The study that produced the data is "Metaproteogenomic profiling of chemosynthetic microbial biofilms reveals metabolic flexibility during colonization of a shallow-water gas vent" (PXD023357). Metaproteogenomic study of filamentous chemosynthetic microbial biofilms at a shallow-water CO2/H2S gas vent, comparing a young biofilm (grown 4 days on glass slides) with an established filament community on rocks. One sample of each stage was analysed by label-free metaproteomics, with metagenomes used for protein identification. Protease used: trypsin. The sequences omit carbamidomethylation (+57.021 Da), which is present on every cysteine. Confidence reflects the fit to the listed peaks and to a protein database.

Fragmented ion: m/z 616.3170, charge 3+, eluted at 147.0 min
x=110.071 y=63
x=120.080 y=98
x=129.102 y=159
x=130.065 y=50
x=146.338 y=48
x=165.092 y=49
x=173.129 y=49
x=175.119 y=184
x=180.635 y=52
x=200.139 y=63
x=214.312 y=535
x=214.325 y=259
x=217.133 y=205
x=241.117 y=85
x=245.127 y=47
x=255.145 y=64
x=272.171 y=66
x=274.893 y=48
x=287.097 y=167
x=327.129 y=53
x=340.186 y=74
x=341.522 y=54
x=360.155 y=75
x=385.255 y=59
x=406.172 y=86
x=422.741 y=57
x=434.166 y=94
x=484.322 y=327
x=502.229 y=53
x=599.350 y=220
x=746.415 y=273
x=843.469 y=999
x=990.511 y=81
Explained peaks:
120.080	immonium F
175.119	y1
217.133	internal PF-CO
245.127	internal PF
255.145	y2-NH3
272.171	y2
287.097	b3
360.155	internal PFD
385.255	y3
406.172	a4
434.166	b4
484.322	y4
599.350	y5
746.415	y6
843.469	y7
Suggested sequence: DGNFIEQSLPFDVIPR
Reliability: very strong, 99%
Alternatives: nothing close
Formula: C84H127N21O26
Monoisotopic mass: 1845.9261 Da
Error: +1.7 ppm
Intensity explained: 62%
Backbone bonds with an ion: 9 of 15
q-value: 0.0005
Stretches of unproven order: D1-N3, I5-L9